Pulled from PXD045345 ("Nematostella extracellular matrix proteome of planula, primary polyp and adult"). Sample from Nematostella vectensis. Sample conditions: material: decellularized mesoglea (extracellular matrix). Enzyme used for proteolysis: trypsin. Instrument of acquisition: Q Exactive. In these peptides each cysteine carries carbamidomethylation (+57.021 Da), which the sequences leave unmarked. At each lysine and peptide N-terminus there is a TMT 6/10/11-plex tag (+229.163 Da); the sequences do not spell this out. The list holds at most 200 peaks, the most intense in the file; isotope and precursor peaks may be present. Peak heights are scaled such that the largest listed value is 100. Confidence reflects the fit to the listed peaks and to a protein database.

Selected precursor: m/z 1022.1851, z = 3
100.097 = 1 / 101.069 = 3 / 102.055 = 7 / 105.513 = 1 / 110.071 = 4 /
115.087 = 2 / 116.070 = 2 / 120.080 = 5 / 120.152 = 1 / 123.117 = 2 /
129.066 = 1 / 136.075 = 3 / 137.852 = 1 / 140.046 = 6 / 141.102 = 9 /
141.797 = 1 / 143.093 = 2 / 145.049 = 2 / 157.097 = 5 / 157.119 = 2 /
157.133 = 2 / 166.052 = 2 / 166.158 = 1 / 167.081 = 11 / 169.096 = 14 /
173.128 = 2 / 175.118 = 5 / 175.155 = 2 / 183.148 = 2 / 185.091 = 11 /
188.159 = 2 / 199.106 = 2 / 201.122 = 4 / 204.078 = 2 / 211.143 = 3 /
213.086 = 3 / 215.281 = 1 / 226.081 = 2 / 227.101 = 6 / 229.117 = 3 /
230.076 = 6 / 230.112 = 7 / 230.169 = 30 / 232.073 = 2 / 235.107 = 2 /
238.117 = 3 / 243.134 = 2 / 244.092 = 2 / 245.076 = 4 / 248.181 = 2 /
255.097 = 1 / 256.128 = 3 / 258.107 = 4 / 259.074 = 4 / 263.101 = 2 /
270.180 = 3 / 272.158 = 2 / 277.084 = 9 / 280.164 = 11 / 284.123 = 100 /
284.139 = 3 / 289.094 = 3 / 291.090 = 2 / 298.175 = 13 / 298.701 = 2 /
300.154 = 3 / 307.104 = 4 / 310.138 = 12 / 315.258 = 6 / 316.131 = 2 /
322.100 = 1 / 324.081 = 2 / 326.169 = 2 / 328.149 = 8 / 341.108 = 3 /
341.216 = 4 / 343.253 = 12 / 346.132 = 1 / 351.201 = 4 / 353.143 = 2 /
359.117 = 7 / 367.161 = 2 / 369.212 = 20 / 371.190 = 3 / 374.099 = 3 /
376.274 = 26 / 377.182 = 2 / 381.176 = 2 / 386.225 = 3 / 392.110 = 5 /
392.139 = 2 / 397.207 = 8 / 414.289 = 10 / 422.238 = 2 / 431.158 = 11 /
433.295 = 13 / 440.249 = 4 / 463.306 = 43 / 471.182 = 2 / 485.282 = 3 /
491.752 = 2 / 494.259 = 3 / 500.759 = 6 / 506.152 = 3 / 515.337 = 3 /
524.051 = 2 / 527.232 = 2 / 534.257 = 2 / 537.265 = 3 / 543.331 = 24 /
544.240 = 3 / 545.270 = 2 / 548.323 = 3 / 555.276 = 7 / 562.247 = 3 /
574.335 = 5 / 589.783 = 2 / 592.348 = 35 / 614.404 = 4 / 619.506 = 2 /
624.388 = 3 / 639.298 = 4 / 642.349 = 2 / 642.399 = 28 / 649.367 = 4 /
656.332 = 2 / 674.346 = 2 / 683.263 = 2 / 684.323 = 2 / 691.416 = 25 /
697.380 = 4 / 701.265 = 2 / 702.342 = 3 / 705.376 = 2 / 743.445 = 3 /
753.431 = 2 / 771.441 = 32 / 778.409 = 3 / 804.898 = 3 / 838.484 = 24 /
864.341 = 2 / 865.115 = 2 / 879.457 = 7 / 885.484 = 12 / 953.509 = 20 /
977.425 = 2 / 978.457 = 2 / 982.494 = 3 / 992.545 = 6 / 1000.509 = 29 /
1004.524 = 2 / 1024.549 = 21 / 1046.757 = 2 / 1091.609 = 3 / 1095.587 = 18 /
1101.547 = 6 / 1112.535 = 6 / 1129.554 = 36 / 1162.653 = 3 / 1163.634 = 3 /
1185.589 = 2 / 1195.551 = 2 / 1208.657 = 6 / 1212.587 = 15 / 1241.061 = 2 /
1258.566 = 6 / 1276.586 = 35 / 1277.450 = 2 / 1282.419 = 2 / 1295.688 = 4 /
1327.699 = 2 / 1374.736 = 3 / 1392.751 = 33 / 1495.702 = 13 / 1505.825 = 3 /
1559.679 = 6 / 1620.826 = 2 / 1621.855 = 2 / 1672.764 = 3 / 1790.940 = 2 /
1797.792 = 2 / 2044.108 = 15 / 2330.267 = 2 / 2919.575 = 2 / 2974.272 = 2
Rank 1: IAEVENDEM[Oxidation]PADLPSLAADFVESK (0.99)
Molecular formula: C128[13C]8H216N28[15N]2O47S
Calculated mass: 3063.5364 Da
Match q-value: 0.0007
Taxon: Homo sapiens
Observed mass: 3063.533 Da
Specificity: one end was not made by the enzyme
Fragment annotation:
- 376.274: y1
- 463.306: y2
- 592.348: y3
- 691.416: y4
- 838.484: y5
- 953.509: y6
- 1024.549: y7
- 1095.587: y8
- 1208.657: y9
- 1295.688: y10
- 1392.751: y11
- 1505.825: y12
- 343.253: b1
- 414.289: b2
- 543.331: b3
- 642.399: b4
- 771.441: b5
- 885.484: b6
- 1000.509: b7
- 1129.554: b8
- 1276.586: b9
- 574.335: y3-H2O
- 1374.736: y11-H2O
- 624.388: b4-H2O
- 982.494: b7-H2O
- 1112.535: b8-NH3
- 1212.587: b9-CH4SO
- 1258.566: b9-H2O
- 1495.702: b12-CH4SO
- 315.258: a1
- 515.337: a3
- 614.404: a4
- 743.445: a5
- 141.102: PA-CO internal
- 157.097: PS-CO internal
- 167.081: PS-H2O internal
- 169.096: PA internal
- 173.128: SL-CO internal
- 183.148: LP-CO internal
- 185.091: PS internal
- 201.122: SL internal
- 211.143: LP internal
- 226.081: EN-H2O internal
- 229.117: EV internal
- 230.076: ND internal
- 235.107: DF-CO internal
- 244.092: EN internal
- 245.076: DE internal
- 258.107: AAD internal
- 259.074: EM[Oxidation]-H2O internal
- 263.101: DF internal
- 272.158: SLA internal
- 277.084: EM[Oxidation] internal
- 280.164: LPS-H2O internal
- 284.123: PAD internal
- 298.175: LPS internal
- 300.154: AEV internal
- 316.131: M[Oxidation]PA internal
- 326.169: DLP internal
- 341.108: END-H2O internal
- 359.117: END internal
- 369.212: PSLA internal
- 371.190: LAAD internal
- 374.099: DEM[Oxidation]-H2O internal
- 392.110: DEM[Oxidation] internal
- 397.207: PADL internal
- 431.158: M[Oxidation]PAD internal
- 440.249: PSLAA internal
- 494.259: PADLP internal
- 506.152: NDEM[Oxidation] internal
- 555.276: PSLAAD internal
- 102.055: imm. E
- 120.080: imm. F
- 230.169: tag ion